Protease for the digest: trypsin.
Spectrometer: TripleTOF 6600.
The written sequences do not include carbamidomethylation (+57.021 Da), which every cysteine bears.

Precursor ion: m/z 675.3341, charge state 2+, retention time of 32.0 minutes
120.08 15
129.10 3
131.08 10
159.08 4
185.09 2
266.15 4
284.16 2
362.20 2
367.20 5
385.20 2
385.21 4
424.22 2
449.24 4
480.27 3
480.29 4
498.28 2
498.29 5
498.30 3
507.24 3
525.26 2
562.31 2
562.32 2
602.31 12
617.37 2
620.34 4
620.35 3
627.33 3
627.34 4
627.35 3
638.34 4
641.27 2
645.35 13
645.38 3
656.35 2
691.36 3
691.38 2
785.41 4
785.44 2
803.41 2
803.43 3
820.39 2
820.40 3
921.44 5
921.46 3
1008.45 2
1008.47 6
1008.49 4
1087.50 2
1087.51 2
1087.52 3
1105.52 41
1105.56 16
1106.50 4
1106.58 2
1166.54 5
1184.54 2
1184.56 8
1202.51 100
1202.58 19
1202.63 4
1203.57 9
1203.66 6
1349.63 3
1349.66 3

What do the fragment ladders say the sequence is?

The uncharged mass of the precursor at m/z 675.3341 (2+) is 1348.654 Da.

y series, C-terminal residue first, counted from water plus a proton (19.018):
y(n) 362.20: +343.18 = a gap, left open
y(n) 449.24: +87.04 = S
y(n) 562.32: +113.08 = L/I
y(n) 691.36: +129.04 = E
y(n) 820.40: +129.04 = E
y(n) 921.46: +101.06 = T
y(n) 1008.49: +87.03 = S
y(n) 1105.52: +97.03 = P
y(n) 1202.58: +97.06 = P
From the last y ion to the whole peptide (MH+): 147.08 = F

These singly charged ions give only part of the sequence: FPPSTEELS{343.18}. Any L could be I.

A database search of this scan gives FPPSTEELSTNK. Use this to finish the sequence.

Gap 343.18 -> TNK (343.186)
Calculated mass 1348.651 Da; observed 1348.654 Da.

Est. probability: 99%
Peak identities: 362.20 -> y3 +TNK | 449.24 -> y4 +S | 562.32 -> y5 +L | 691.36 -> y6 +E | 820.40 -> y7 +E | 921.46 -> y8 +T | 1008.49 -> y9 +S | 1105.52 -> y10 +P | 1202.58 -> y11 +P | 1203.57 -> b11 | 1087.52 -> y10-H2O | 1184.56 -> y11-H2O | 1349.66 -> prec | 120.08 -> F immonium